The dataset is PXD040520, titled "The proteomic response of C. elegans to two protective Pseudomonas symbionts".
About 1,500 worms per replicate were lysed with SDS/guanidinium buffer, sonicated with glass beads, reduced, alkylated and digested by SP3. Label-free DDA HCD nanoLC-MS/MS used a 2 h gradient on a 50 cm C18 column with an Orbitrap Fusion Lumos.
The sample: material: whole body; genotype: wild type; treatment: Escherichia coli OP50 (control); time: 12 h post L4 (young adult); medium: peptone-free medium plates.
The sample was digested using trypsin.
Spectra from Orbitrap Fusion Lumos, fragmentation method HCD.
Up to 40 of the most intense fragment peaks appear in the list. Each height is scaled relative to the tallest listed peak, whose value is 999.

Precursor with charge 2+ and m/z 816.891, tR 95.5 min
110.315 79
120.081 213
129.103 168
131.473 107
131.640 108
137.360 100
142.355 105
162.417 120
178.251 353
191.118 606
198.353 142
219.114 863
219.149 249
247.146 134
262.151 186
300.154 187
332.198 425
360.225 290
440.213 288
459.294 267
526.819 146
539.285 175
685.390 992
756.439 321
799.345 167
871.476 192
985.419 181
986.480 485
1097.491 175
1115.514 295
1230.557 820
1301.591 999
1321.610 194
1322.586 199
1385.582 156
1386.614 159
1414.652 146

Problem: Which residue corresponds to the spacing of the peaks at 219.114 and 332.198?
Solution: gap=113.084; residue=leucine or isoleucine (L/I); residue mass=113.084

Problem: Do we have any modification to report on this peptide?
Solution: No, none to report.

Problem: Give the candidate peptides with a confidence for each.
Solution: {"AFIADEDDAPEVNVK": "very high, 99%"}

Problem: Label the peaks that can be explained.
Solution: y12 = 1301.59; y6 = 685.39; b2 = 219.11; y11 = 1230.56; a2 = 191.12; y9 = 986.48; b3 = 332.20; y10 = 1115.51; y3 = 360.23; internal PEVN = 440.21; y4 = 459.29; imm F = 120.08; internal IAD = 300.15; internal PEVNV = 539.29; y1-H2O = 129.10